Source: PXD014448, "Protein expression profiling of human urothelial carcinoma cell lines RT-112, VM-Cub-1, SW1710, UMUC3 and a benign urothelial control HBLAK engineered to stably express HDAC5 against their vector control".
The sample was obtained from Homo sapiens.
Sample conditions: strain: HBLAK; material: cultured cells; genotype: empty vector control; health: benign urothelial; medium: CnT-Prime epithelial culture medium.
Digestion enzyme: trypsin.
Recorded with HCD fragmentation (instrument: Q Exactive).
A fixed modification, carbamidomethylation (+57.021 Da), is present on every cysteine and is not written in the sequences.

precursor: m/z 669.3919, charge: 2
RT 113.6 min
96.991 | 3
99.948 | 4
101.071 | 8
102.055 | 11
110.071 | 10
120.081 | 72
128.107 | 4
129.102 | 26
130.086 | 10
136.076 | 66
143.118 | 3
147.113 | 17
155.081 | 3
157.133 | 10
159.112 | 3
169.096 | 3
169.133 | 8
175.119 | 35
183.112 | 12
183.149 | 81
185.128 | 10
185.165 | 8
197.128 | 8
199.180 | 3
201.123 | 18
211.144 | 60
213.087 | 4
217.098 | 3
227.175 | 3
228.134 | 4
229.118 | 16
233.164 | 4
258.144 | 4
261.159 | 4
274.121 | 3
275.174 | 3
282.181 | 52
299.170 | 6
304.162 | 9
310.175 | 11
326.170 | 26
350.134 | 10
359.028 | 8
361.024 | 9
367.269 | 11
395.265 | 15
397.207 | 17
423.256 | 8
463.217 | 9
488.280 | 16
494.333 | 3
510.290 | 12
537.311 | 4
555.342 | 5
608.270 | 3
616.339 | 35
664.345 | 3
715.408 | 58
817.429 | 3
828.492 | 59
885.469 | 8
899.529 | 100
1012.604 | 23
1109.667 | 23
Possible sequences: {"IDPLALVQAIER": "very high"}
Mods: none
Calculated monoisotopic mass: 1336.7715 Da
Intensity explained: 50%
Bond coverage: 9 of 11
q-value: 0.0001
From protein: E3 ubiquitin-protein ligase TRIP12 (TRIP12, Q14669)
Residues: 1289-1300
Residues the ladder does not order: I1-D2, A9-I10
Annotated peaks: 175.119 = y1 | 304.162 = y2 | 488.280 = y4 | 616.339 = y5 | 715.408 = y6 | 828.492 = y7 | 899.529 = y8 | 1012.604 = y9 | 1109.667 = y10 | 555.342 = y10²⁺ | 229.118 = b2 | 326.170 = b3 | 510.290 = b5 | 201.123 = a2 | 282.181 = int(PLA) | 299.170 = int(VQA) | 395.265 = int(PLAL) | 397.207 = int(DPLA) | 494.333 = int(PLALV) | 101.071 = Q immonium | 102.055 = E immonium